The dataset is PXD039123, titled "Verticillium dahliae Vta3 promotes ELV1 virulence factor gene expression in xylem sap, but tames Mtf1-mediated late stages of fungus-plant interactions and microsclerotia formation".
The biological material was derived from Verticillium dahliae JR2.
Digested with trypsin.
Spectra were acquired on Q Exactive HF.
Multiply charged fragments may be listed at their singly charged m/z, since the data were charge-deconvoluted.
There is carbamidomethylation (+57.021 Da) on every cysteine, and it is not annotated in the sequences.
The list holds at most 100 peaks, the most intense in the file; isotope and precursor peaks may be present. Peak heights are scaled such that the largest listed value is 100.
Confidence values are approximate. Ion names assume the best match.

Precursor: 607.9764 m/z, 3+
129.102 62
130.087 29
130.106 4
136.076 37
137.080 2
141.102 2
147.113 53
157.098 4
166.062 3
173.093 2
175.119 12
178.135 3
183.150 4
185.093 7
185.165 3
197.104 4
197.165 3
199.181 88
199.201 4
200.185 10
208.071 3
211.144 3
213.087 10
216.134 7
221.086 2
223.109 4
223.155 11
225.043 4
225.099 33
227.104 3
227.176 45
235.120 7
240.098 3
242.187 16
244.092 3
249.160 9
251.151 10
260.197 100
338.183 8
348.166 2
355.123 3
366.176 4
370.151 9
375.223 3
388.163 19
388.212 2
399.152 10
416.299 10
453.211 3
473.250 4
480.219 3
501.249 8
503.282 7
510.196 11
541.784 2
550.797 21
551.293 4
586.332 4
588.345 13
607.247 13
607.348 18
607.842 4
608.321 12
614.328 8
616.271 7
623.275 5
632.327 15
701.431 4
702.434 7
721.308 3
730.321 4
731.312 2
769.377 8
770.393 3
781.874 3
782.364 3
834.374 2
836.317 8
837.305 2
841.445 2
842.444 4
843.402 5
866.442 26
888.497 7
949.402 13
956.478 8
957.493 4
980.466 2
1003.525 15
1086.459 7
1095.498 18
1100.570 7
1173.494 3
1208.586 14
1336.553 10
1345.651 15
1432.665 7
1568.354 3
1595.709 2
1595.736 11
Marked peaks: 147.113 -> y1 +K; 260.197 -> y2 +I; 375.223 -> y3 +D; 503.282 -> y4 +Q; 632.327 -> y5 +E; 769.377 -> y6 +H; 866.442 -> y7 +P; 980.466 -> y8 +N; 1095.498 -> y9 +D; 1208.586 -> y10 +L; 1345.651 -> y11 +H; 1432.665 -> y12 +S; 1595.736 -> y13 +Y; 227.176 -> b2 +IL; 614.328 -> b5 +YSH; 842.444 -> b7 +LD; 956.478 -> b8 +N; 781.874 -> b13++; 129.102 -> y1-H2O; 130.087 -> y1-NH3; 242.187 -> y2-H2O; 199.181 -> a2; 586.332 -> a5; 197.104 -> int SH-CO; 223.155 -> int HL-CO; 225.099 -> int SH; 235.120 -> int PH; 244.092 -> int QD; 251.151 -> int HL; 338.183 -> int SHL; 366.176 -> int HLD; 370.151 -> int YSH-H2O; 388.163 -> int YSH; 453.211 -> int SHLD; 480.219 -> int HLDN; 501.249 -> int LYSH; 510.196 -> int HEQD; 607.247 -> int PHEQD; 136.076 -> immonium Y; 130.106 -> y1-H2O M+1; 137.080 -> immonium Y M+1; 200.185 -> a2 M+1
Plausible peptides:
1. ILYSHLDNPHEQDIK, probability 99%
Molecular formula: C81H124N22O26
Calculated monoisotopic mass: 1820.9057 Da
Mass error: +0.9 ppm
Bond coverage: 13 of 14
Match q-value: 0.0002
Neutral mass: 1820.907 Da
Order taken from the database: none